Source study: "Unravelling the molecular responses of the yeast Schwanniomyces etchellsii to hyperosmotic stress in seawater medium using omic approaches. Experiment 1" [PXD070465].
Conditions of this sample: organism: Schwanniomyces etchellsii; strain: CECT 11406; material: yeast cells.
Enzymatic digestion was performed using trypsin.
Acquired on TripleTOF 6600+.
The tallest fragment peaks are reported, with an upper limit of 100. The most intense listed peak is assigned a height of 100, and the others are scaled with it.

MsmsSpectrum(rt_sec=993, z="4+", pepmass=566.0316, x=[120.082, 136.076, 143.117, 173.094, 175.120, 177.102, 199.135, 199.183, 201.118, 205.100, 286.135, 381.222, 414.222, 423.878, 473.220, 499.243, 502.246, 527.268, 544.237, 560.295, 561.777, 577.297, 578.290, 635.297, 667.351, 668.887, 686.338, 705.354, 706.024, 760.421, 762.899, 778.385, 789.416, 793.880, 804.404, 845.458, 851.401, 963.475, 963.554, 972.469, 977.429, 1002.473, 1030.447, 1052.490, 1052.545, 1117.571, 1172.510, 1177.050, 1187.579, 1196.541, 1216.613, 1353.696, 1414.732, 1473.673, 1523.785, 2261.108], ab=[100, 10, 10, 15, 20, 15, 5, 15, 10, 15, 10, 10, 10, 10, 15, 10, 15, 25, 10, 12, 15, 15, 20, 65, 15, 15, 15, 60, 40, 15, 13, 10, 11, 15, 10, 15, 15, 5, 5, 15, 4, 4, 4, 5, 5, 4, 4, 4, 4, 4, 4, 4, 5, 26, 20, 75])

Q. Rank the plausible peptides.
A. FGLNKDLGFSEHDRNENIR (0.99)

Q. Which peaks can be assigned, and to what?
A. imm. F (120.08) | p (2261.11) | y10^2 (635.30) | y18^3 (705.35) | y12 (1473.67) | y8^2 (527.27) | y1 (175.12) | a2 (177.10) | b2 (205.10) | p-NH3^4 (561.78) | y17^3 (686.34) | y13^2 (793.88) | b8 (845.46) | y14^2 (851.40) | y16^2 (972.47) | b8-H2O^2 (414.22) | y10^3 (423.88) | y16-H2O^2 (963.48)

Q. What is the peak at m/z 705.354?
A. The peak at m/z 705.354 is assigned to y18^3, which represents the last 18 residues (GLNKDLGFSEHDRNENIR), charge 3+.